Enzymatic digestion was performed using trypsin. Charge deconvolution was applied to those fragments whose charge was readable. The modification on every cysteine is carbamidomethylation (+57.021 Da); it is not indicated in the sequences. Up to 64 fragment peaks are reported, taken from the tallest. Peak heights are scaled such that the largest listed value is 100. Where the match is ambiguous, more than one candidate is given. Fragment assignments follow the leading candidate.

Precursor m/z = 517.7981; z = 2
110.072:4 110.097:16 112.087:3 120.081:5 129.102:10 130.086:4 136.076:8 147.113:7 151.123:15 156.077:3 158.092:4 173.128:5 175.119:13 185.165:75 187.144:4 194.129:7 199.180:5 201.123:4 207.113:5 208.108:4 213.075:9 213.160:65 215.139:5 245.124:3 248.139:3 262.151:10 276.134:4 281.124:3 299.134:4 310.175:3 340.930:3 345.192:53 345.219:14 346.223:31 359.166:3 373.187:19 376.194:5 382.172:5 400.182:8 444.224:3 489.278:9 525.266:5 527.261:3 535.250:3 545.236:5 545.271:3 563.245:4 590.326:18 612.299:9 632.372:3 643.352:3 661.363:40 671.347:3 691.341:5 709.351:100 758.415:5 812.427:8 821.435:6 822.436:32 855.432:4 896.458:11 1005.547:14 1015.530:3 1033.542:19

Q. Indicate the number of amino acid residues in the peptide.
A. 9 amino acid residues.

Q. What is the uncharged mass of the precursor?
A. By the relation M = (m/z − 1.00728) × 2, M is 1033.582 Da.

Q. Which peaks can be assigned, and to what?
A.
147.113: y1 +K
310.175: y2 +Y
525.266: y4 +NT
612.299: y5 +S
709.351: y6 +P
822.436: y7 +I
213.160: b2 +VI
129.102: y1-H2O
130.086: y1-NH3
691.341: y6-H2O
185.165: a2
281.124: internal-PSN-H2O
299.134: internal-PSN
400.182: internal-PSNT
563.245: internal-PSNTY
136.076: immonium Y

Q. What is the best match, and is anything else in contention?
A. VIIPSNTYK - very strong

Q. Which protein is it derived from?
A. Peptide-N4-(N-acetyl-beta- glucosaminyl)asparagine amidase A-like (LOC104220042, A0A1U7VMG0, Nicotiana sylvestris), residues 184 to 192; the same sequence is also encoded elsewhere (other genes: 1).

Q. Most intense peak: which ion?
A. Assignment for m/z 709.351: y6, i.e. the last 6 residues (PSNTYK), charge 1+.

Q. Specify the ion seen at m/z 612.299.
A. The identity of the m/z 612.299 peak is y5: the last 5 residues (SNTYK), charge 1+.